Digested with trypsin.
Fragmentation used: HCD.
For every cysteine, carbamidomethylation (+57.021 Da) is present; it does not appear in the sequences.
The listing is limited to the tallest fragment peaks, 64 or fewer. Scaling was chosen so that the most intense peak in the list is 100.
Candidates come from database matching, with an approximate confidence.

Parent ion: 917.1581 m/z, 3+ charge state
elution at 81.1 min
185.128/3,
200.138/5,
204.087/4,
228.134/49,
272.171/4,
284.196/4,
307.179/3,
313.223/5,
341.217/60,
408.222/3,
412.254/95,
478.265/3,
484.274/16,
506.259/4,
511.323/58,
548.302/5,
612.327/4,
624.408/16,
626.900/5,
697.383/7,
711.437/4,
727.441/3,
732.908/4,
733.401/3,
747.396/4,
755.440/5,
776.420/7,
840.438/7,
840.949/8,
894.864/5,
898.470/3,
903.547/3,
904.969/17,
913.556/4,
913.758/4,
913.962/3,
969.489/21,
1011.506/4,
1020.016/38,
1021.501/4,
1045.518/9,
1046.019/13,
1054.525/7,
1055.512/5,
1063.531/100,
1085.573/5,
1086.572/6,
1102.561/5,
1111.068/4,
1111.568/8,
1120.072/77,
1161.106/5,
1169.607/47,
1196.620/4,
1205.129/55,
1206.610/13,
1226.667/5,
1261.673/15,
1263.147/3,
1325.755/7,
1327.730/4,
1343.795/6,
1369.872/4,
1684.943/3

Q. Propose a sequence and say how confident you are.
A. [+43.0058]-AIIAVLSTEEQSAGLQQPSGIGQRPR (99%)

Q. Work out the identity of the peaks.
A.
int(IA)	185.128
a(2)	200.138
b(2)	228.134
y(2)	272.171
int(IAV)	284.196
y(5)++	307.179
a(3)	313.223
b(3)	341.217
b(4)	412.254
y(9)++	484.274
b(5)	511.323
y(10)++	548.302
y(11)++	612.327
b(6)	624.408
y(13)++	697.383
b(7)	711.437
y(14)++	732.908
y(15)++	776.420
y(17)++	904.969
y(18)++	969.489
y(19)-NH3++	1011.506
y(19)++	1020.016
y(20)-H2O++	1054.525
y(20)++	1063.531
y(21)-H2O++	1111.068
y(21)-NH3++	1111.568
y(21)++	1120.072
y(22)++	1169.607
y(23)-NH3++	1196.620
y(23)++	1205.129
y(24)++	1261.673

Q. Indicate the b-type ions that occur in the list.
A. b2, b3, b4, b5, b6 and b7.

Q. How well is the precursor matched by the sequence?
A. The error is +0.2 ppm relative to the theoretical m/z of 917.1579.

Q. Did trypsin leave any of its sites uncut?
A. No site was missed.

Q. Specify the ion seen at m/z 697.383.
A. The peak at m/z 697.383 is assigned to y(13)++, which represents the last 13 residues (GLQQPSGIGQRPR), charge 2+.